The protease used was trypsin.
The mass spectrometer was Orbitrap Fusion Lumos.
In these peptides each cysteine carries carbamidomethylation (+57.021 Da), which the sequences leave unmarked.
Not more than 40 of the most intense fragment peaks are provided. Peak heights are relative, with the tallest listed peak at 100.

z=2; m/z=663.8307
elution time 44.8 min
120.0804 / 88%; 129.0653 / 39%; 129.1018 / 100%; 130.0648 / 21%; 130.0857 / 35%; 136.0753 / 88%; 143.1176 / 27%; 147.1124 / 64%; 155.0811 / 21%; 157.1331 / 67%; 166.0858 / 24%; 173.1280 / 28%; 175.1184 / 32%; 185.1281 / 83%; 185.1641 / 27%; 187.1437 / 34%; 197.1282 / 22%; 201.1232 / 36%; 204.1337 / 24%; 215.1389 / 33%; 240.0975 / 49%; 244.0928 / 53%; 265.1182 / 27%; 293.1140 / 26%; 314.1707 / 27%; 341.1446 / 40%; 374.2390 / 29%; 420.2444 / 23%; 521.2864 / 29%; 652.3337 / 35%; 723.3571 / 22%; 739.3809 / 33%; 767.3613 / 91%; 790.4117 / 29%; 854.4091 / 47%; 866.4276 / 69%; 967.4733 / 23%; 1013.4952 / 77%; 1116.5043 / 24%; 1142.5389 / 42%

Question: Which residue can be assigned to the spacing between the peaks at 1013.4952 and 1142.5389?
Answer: Peak-to-peak difference 129.0437; matches glutamate (E), residue mass 129.0426.

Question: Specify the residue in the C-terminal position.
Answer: K = lysine.

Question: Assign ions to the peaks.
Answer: 147.1124 is y1+ +K, 420.2444 is y4+ +SSV, 652.3337 is y6+ +MT, 767.3613 is y7+ +D, 866.4276 is y8+ +V, 1013.4952 is y9+ +F, 1142.5389 is y10+ +E, 185.1281 is b2+ +LA, 314.1707 is b3+ +E, 129.1018 is y1-H2O+, 130.0857 is y1-NH3+, 157.1331 is a2+, 120.0804 is immonium F

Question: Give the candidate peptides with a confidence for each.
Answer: LAEFVDMTSSVK 0.90